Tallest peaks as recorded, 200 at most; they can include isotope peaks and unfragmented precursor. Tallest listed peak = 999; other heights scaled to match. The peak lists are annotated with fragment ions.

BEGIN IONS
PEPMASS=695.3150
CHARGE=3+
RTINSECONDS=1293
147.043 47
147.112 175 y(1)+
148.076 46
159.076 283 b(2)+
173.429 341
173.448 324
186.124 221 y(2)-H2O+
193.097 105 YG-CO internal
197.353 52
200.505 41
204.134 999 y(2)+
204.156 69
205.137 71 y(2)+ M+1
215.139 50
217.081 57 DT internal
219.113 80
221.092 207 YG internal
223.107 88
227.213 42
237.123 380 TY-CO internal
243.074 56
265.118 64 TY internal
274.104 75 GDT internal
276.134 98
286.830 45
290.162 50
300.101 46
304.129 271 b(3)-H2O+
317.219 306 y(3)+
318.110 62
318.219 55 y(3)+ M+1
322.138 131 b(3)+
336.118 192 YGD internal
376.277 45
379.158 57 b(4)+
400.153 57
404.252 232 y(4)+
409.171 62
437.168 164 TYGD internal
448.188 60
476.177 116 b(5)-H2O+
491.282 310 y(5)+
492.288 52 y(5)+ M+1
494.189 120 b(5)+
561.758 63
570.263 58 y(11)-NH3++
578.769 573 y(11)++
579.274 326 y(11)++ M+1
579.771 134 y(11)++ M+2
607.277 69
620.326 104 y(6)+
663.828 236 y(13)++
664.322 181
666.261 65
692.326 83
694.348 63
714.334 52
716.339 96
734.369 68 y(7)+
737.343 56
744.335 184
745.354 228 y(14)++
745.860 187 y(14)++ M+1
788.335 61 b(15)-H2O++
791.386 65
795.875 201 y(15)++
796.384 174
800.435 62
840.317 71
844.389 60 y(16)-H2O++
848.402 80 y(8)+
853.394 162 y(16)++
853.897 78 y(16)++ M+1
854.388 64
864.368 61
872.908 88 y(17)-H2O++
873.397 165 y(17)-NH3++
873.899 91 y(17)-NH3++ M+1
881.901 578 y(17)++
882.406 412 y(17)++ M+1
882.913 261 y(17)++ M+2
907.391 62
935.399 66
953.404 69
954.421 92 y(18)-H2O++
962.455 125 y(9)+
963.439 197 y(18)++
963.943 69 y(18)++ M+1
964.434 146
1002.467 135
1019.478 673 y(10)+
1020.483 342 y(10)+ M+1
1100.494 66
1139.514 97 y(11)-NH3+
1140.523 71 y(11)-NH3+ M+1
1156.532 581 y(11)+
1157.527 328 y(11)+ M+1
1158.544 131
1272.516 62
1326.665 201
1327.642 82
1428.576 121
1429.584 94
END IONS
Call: GTYGDTYGIHGNNNESSIGK, very strong, 99%
Modifications: none
Calculated mass: 2082.9243 Da
Cleavages seen: 17 of 19
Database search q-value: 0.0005
Taxon: Clostridioides difficile
Order not shown by the fragments: G1-T2, G8-I9

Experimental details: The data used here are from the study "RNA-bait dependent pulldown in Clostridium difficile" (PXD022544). organism=Clostridioides difficile 630. Sample details: strain: 630; material: cell lysate; extract: RNA-bait pull-down eluate (streptavidin beads). Protein cleavage by trypsin. Which instrument and fragmentation? Orbitrap Fusion and HCD.